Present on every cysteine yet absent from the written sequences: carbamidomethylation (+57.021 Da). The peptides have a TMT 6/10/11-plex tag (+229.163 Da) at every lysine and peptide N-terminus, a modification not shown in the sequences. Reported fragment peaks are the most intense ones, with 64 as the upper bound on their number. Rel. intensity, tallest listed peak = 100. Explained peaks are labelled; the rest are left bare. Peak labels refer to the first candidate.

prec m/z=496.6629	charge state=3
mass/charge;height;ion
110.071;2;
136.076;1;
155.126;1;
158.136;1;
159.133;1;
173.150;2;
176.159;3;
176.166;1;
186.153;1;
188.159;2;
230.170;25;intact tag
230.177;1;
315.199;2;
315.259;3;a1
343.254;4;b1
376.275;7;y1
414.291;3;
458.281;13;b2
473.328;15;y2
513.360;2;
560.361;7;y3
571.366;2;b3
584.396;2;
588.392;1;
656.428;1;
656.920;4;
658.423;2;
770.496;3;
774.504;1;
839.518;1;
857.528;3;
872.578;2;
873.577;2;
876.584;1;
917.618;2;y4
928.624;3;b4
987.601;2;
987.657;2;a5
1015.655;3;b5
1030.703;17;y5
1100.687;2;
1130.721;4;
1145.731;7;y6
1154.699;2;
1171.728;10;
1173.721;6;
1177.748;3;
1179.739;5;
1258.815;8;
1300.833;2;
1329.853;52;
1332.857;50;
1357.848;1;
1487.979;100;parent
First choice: LDLKSPK - 0.99
Modifications: only the fixed ones
Monoisotopic mass: 1486.9691 Da
Error: -1.5 ppm
Matched intensity: 52%
Taxon: Homo sapiens
Neutral mass: 1486.967 Da
Order not shown by the fragments: none

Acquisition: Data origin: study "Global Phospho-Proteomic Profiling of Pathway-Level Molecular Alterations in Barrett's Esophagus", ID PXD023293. Sampled organism(s): Homo sapiens. Protein cleavage by trypsin. The instrument in this experiment was Q Exactive HF-X. Fragment m/z values are singly charged equivalents where a charge could be assigned, and as recorded otherwise.